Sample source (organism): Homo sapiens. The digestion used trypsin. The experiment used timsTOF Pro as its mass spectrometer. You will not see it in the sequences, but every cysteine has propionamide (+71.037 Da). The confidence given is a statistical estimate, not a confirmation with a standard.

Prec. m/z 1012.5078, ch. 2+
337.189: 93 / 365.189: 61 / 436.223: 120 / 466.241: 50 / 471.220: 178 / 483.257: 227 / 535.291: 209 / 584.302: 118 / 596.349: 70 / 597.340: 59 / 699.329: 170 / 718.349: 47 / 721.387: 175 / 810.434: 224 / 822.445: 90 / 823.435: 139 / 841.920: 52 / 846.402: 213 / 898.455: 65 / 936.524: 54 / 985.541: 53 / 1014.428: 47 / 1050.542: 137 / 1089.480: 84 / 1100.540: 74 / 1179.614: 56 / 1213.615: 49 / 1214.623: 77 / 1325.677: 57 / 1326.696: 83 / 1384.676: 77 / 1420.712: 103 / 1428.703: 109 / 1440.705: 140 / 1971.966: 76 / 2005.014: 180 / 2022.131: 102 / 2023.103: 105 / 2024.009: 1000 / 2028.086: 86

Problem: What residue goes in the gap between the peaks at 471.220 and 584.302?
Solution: Observed difference: 113.082. Matching residue: leucine or isoleucine (L/I). Residue mass: 113.084.

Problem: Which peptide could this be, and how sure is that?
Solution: VENQLDFQDITSVVAM(+15.99)AK (99%)

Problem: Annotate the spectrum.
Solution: parent = 2024.009, b7 = 846.402, y5 = 535.291, b4 = 471.220, y7 = 721.387, b6 = 699.329, y13 = 1440.705, y10 = 1050.542, y4 = 436.223, b5 = 584.302, y8 = 822.445, b9 = 1089.480, y16++ = 898.455, y3 = 365.189, y12 = 1325.677

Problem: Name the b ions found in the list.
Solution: b4, b5, b6, b7 and b9.

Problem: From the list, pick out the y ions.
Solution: y3, y4, y5, y7, y8, y10, y12, y13 and y16.